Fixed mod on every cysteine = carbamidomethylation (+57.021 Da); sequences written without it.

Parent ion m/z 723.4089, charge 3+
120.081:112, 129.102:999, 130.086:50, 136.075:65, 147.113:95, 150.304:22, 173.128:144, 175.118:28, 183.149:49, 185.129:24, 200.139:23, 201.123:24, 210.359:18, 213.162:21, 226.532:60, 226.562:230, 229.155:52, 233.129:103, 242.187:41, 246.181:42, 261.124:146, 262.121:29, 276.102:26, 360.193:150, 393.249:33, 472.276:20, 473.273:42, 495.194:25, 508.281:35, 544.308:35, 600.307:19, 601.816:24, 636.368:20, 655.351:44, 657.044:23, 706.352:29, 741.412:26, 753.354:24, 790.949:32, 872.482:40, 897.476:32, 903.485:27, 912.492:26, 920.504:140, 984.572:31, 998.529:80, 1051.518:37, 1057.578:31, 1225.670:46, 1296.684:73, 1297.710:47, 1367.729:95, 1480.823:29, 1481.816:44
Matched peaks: immonium F (120.081); y1-H2O (129.102); y1-NH3 (130.086); immonium Y (136.075); y1 (147.113); a2 (173.128); b2 (201.123); y2-NH3 (229.155); y2 (246.181); internal PYV (360.193); y3 (393.249); b9(2+) (472.276); internal PYVL (473.273); y4 (508.281); internal PYVLA (544.308); b12(2+) (636.368); y5 (655.351); y7 (897.476); y16(2+) (920.504); y8 (998.529); y10 (1225.670); y11 (1296.684); y12 (1367.729); y13 (1480.823); y13 M+1 (1481.816)
Peptide call: SLKPYVLAANLTNKFDFVK, probability 99%
Mods: none; Calculated monoisotopic mass: 2167.2041 Da; Error: +0.3 ppm; Matched intensity: 66%; Bonds covered: 13 of 18

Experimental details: Organism of origin: Fervidobacterium changbaicum. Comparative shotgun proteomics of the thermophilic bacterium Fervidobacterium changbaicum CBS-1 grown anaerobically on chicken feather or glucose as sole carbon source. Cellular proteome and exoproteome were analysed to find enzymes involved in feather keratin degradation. Bead-beating protein extraction, short SDS-PAGE migration, single band excision, cysteine alkylation, trypsin digestion; Exploris 480 data-dependent acquisition, label-free spectral counting. Experimental condition: strain: CBS-1; genome: CP026721. Proteolysis was carried out with trypsin. Instrument for these spectra: Orbitrap Exploris 480.